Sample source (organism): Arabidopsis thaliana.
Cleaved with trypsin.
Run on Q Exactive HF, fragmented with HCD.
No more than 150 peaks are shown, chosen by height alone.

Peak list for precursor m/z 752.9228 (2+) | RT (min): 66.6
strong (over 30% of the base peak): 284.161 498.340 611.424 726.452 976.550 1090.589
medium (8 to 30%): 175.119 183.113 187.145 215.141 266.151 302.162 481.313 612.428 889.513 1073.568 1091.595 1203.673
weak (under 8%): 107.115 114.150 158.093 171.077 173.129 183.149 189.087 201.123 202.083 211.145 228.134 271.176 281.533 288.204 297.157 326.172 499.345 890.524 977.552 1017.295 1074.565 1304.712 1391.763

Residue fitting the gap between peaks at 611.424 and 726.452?
A difference of 115.028 is observed; it matches aspartate (D), residue mass 115.027.

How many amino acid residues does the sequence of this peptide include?
Its length is 13 residues.

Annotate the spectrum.
m/z 611.42: y5
m/z 1090.59: y9
m/z 284.16: b3-H2O
m/z 498.34: y4
m/z 976.55: y8
m/z 726.45: y6
m/z 889.51: y7
m/z 187.15: TL-CO internal
m/z 1091.60: y9 M+1
m/z 1073.57: y9-NH3
m/z 175.12: y1
m/z 1203.67: y10
m/z 183.11: b2-H2O
m/z 481.31: y4-NH3
m/z 612.43: y5 M+1
m/z 215.14: TL internal
m/z 211.15: LP internal
m/z 977.55: y8 M+1
m/z 183.15: LP-CO internal
m/z 201.12: b2
m/z 173.13: a2
m/z 1391.76: y12
m/z 228.13: LN internal
m/z 1304.71: y11
m/z 288.20: y2
m/z 271.18: y2-NH3
m/z 890.52: y7 M+1
m/z 171.08: ST-H2O internal
m/z 1074.57: y9-NH3 M+1
m/z 326.17: DLP internal
m/z 499.35: y4 M+1
m/z 158.09: y1-NH3
m/z 202.08: NS internal
m/z 189.09: ST internal

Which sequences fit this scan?
1. ISTLNSYDLPILR [almost certain, 99%]

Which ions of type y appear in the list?
y1, y2, y4, y5, y6, y7, y8, y9, y10, y11 and y12.

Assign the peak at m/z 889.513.
The signal at m/z 889.513 is annotated y7: the last 7 residues (YDLPILR), charge 1+.

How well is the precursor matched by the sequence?
We calculate m/z 752.9221, so the error is +0.9 ppm.

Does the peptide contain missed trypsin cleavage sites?
No, none.